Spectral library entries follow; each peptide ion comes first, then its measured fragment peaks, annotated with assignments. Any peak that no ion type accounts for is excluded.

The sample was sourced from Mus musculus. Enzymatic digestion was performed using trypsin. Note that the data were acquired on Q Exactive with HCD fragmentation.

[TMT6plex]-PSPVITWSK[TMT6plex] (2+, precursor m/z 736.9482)
159.092	4	imm W
230.170	100	whole tag
376.276	27	y(1)
386.260	19	a(2)
414.255	29	b(2)
463.308	20	y(2)
582.381	13	a(4)
610.376	20	b(4)
649.387	18	y(3)
695.465	7	a(5)
723.460	17	b(5)
750.435	24	y(4)
824.507	10	b(6)
863.518	14	y(5)
1059.640	22	y(7)
1097.621	3	b(8)
1146.673	5	y(8)
Est. probability: 0.99

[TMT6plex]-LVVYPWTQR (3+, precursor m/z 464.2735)
101.071	6	imm Q
136.076	100	imm Y
158.093	4	y(1)-NH3
159.092	7	imm W
175.119	20	y(1)
230.114	6	int. TQ
230.170	39	whole tag
256.144	10	int. PW-CO
284.139	9	int. PW
286.151	5	y(2)-NH3
303.178	4	y(2)
315.259	12	a(1)
343.254	48	b(1)
344.182	5	y(5) 2+
404.225	22	y(3)
414.328	12	a(2)
442.323	83	b(2)
513.396	9	a(3)
541.391	60	b(3)
590.305	28	y(4)
687.357	34	y(5)
704.455	8	b(4)
Est. probability: 0.99

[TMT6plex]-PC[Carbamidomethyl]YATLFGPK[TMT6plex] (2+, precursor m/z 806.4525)
120.081	7	imm F
136.076	3	imm Y
230.170	100	whole tag
376.276	18	y(1)
459.259	10	a(2)
473.328	30	y(2)
487.253	12	b(2)
530.350	30	y(3)
622.322	15	a(3)
650.317	16	b(3)
677.419	23	y(4)
693.360	5	a(4)
721.354	20	b(4)
790.502	8	y(5)
794.407	5	a(5)
804.392	5	b(5)-H2O
822.401	28	b(5)
891.550	9	y(6)
907.491	6	a(6)
917.474	6	b(6)-H2O
935.486	21	b(6)
962.587	6	y(7)
1054.558	5	a(7)
1082.554	11	b(7)
1139.575	9	b(8)
Est. probability: 0.99

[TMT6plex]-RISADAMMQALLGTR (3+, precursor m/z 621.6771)
101.071	18	imm Q
104.053	37	imm M
175.119	23	y(1)
230.170	86	whole tag
333.188	16	y(3)
386.729	100	b(5) 2+
422.248	17	b(6) 2+
446.272	18	y(4)
487.768	21	b(7) 2+
559.356	15	y(5)
617.317	18	b(9) 2+
630.393	33	y(6)
741.425	13	y(7)-NH3
755.425	16	b(5)-NH3
758.452	25	y(7)
772.451	37	b(5)
826.462	13	b(6)-NH3
843.488	19	b(6)
889.492	19	y(8)
946.535	13	a(7)
974.529	17	b(7)
1091.568	12	y(10)
Est. probability: 0.99